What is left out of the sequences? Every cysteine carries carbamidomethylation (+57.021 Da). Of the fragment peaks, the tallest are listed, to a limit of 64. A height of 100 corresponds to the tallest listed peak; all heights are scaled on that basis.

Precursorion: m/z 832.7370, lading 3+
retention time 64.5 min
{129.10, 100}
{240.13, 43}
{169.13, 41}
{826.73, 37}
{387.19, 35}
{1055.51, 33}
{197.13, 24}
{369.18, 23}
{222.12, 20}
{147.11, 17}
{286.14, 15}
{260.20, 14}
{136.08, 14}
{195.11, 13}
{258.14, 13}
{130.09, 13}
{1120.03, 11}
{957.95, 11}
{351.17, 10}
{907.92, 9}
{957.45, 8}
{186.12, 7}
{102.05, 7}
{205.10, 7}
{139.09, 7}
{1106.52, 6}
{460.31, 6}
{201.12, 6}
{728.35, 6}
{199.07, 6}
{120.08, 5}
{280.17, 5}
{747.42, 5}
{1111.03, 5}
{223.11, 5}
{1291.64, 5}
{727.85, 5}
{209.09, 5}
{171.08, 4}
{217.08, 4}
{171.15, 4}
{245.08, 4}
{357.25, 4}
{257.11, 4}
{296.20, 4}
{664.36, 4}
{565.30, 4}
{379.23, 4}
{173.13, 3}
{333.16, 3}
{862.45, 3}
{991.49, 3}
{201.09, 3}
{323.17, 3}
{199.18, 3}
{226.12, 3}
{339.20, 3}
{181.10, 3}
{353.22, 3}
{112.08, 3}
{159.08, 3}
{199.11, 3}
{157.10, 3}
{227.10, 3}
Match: EKEPVVGSTDYGKDEDSAESLLK
Conf.: 99%
Mods: none
Bonds covered: 13 of 22
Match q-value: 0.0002
Protein: BMA-SPC-1 (Bma-spc-1, A0A0H5S2L4)
Protein's organism: Brugia malayi
Precursor neutral mass: 2495.189 Da
Residues whose order the peaks leave open: E1-K2, P4-V5, G7-D10, G12-K13, S17-E19, S20-L21
Assignments: y(1) +K at 147.11; y(2) +L at 260.20; y(4) +SL at 460.31; y(7) +SAE at 747.42; y(8) +D at 862.45; y(9) +E at 991.49; y(10) +D at 1106.52; y(12) +GK at 1291.64; y(13)++ +Y at 727.85; y(17)++ at 907.92; y(18)++ +V at 957.45; y(20)++ +PV at 1055.51; y(21)++ +E at 1120.03; b(2) +EK at 258.14; b(3) +E at 387.19; y(1)-H2O at 129.10; y(1)-NH3 at 130.09; y(21)-H2O++ at 1111.03; b(2)-H2O at 240.13; b(3)-H2O at 369.18; b(5)-H2O at 565.30; b(6)-H2O at 664.36; a(1) at 102.05; parent-H2O+++ at 826.73; internal VG at 157.10; internal SA at 159.08; internal PV-CO at 169.13; internal SL-CO at 173.13; internal GK at 186.12; internal PV at 197.13; internal TD-H2O at 199.07; internal EP-CO at 199.11; internal AE at 201.09; internal SL at 201.12; internal EP-H2O at 209.09; internal TD at 217.08; internal EP at 227.10; internal DE at 245.08; internal PVV at 296.20; internal PVVG at 353.22; Imm-Y at 136.08; y(13)++ 13C at 728.35; y(18)++ 13C at 957.95

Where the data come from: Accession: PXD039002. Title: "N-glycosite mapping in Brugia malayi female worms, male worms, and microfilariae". Sample from Brugia malayi. Sample details: material: microfilariae; time: microfilariae; treatment: PNGase F deglycosylation in 18O water; extract: total tryptic peptides (no enrichment). Digest: trypsin. Run on Q Exactive, fragmented with HCD.